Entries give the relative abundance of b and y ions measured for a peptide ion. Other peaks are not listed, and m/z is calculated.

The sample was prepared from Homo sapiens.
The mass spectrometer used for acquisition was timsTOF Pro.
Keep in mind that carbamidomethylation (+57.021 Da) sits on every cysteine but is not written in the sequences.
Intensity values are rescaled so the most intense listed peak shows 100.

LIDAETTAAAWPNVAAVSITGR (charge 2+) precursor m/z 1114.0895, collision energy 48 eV
413.239	71	b(4)
446.272	58	y(4)
533.304	100	y(5)
542.282	52	b(5)
632.373	40	y(6)
744.377	43	b(7)
774.447	35	y(8)
815.415	28	b(8)
873.515	39	y(9)
886.452	51	b(9)
957.489	46	b(10)
1084.611	36	y(11)
1143.568	32	b(11)
1270.690	27	y(12)
1341.727	56	y(13)
1412.765	43	y(14)
1584.849	21	y(16)

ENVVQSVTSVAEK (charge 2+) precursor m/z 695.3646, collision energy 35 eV
343.161	68	b(3)
347.193	59	y(3)
442.230	59	b(4)
446.261	58	y(4)
533.293	38	y(5)
570.288	27	b(5)
634.341	68	y(6)
733.409	47	y(7)
820.441	25	y(8)
948.500	100	y(9)
1043.537	49	b(10)
1047.568	85	y(10)

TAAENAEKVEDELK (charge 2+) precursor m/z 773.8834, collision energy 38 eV
260.197	65	y(2)
373.172	46	b(4)
389.239	57	y(3)
504.266	65	y(4)
558.252	19	b(6)
633.309	42	y(5)
687.294	70	b(7)
732.377	62	y(6)
815.389	36	b(8)
860.472	59	y(7)
914.458	44	b(9)
989.515	44	y(8)
1043.500	14	b(10)
1060.552	28	y(9)
1158.527	30	b(11)
1174.595	100	y(10)
1287.570	41	b(12)
1303.638	43	y(11)

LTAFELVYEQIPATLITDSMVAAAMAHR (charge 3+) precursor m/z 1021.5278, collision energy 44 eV
286.176	84	b(3)
433.245	84	b(4)
479.241	42	y(9)²⁺
514.255	55	y(4)
562.287	66	b(5)
656.330	50	y(6)
675.371	73	b(6)
727.367	57	y(7)
774.440	84	b(7)
794.403	40	y(15)²⁺
829.921	90	y(16)²⁺
878.448	79	y(17)²⁺
937.503	22	b(8)
957.476	97	y(9)
1066.546	48	b(9)
1145.072	100	y(21)²⁺
1159.535	45	y(11)
1194.604	40	b(10)
1194.606	72	y(22)²⁺
1260.582	76	y(12)
1315.669	73	y(24)²⁺
1373.666	50	y(13)
1587.798	37	y(15)